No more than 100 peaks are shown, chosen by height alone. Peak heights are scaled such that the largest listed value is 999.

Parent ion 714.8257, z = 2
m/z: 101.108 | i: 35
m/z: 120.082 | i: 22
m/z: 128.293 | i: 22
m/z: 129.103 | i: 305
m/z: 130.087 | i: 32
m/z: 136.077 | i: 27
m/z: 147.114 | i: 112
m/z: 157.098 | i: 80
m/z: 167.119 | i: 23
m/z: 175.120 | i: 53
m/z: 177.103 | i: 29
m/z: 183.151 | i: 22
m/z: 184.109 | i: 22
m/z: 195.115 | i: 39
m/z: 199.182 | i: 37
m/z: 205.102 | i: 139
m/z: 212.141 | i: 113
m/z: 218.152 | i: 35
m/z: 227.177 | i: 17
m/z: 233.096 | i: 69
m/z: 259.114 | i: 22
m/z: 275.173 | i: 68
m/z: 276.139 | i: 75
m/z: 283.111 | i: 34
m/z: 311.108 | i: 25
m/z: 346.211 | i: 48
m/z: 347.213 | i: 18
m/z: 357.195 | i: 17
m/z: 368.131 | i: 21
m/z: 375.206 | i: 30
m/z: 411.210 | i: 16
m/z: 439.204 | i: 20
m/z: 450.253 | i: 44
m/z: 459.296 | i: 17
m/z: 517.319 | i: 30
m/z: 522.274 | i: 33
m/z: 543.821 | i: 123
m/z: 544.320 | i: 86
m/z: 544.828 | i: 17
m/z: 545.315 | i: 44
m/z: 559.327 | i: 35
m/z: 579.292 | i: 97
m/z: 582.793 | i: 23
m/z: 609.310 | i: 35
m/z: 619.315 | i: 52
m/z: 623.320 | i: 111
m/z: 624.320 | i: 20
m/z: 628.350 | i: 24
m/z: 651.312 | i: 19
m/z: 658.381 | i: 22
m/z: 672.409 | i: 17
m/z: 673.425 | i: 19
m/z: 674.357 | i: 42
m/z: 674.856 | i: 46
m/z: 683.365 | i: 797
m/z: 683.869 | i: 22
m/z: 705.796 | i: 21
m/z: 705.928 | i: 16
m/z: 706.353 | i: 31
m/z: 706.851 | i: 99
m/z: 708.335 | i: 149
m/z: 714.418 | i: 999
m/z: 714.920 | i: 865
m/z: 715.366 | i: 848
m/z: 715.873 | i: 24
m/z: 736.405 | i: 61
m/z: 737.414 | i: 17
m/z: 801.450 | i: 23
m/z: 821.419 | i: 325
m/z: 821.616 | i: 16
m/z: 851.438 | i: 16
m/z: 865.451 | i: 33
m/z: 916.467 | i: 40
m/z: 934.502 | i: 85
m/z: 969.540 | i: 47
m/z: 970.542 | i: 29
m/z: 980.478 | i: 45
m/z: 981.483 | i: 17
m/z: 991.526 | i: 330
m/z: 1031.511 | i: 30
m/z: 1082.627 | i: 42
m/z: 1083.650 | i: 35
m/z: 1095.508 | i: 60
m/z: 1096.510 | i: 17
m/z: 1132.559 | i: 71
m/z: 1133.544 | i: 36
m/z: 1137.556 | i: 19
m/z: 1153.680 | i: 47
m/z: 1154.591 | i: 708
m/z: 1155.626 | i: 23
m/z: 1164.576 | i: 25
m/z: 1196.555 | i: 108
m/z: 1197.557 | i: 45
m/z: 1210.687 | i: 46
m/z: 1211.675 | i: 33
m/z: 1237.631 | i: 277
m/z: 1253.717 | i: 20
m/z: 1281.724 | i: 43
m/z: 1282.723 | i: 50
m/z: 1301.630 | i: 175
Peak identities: y1+ (175.120), y4+ (522.274), y5+ (623.320), y6+ (736.405), y7+ (865.451), y8+ (980.478), y9+ (1095.508), y10+ (1196.555), b2+ (233.096), y5-CH4SO+ (559.327), y6-CH4SO+ (672.409), y7-CH4SO+ (801.450), y9-CH4SO+ (1031.511), y10-CH4SO+ (1132.559), a2+ (205.102), y5+ 13C (624.320), y6+ 13C (737.414), y8+ 13C (981.483), y9+ 13C (1096.510), y10+ 13C (1197.557)
Candidate sequences: {"TMTDDEITSM(+15.99)LR": "fairly high"}
PTMs: oxidation on M10
Theoretical neutral mass: 1427.6272 Da
Source protein: Transcriptional regulator (C3Y92_16145, A0A4P6HN57)
Location: 20-31
Order taken from the database: T1-M2, S9-L11
Likely co-fragmented peptide: KM(+15.99)YGILEEQFR, charge 2, m/z 715.37; its peaks: b2+ (276.139), b3+ (439.204), y4+ (579.292), b5+ (609.310), y5+ (708.335), y6+ (821.419), b7+ (851.438), y7+ (934.502), y8+ (991.526), y9+ (1154.591), y10+ (1301.630)

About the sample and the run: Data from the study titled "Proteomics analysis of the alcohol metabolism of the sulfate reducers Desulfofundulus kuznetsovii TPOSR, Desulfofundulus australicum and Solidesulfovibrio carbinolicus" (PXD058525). Conditions of this sample: material: cells; genotype: wild type; treatment: electron donor: ethanol; dose: 20 mM; medium: sulfate basal medium with cobalt and vitamin B12; time: mid-exponential phase. Enzymatic digestion was performed using trypsin. Fragmentation was carried out by HCD, with Orbitrap Exploris 480 as the instrument.